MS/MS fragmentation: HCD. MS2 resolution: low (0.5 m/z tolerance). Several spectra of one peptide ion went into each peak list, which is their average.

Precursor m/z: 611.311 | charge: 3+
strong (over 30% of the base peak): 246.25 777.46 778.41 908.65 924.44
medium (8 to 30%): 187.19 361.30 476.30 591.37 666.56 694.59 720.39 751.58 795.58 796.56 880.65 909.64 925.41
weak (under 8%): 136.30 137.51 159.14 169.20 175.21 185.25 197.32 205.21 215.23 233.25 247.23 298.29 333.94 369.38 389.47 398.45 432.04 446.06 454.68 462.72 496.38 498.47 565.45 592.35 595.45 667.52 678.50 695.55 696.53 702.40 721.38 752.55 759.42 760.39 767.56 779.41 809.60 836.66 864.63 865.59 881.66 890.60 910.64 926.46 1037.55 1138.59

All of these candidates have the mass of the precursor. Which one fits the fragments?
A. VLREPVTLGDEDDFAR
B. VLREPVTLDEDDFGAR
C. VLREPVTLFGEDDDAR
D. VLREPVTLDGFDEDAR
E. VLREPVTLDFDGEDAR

C
Matched ions (b and y): 20 for A, 19 for B, 24 for C, 20 for D and 19 for E.

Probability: 0.99
Annotation:
777.46  y7
924.44  y8
246.25  y2
778.41  y7 isotope
908.65  b8
795.58  b7
925.41  y8 isotope
880.65  a8
591.37  y5
694.59  b6
720.39  y6
909.64  b8 isotope
476.30  y4
796.56  b7 isotope
361.30  y3
666.56  a6
175.21  y1
595.45  b5
498.47  b4
1037.55  y9
695.55  b6 isotope
767.56  a7
398.45  b7 2+
592.35  y5 isotope
721.38  y6 isotope
369.38  b3
759.42  y7-H2O
702.40  y6-H2O
1138.59  y10
298.29  b5 2+
462.72  y8 2+
890.60  b8-H2O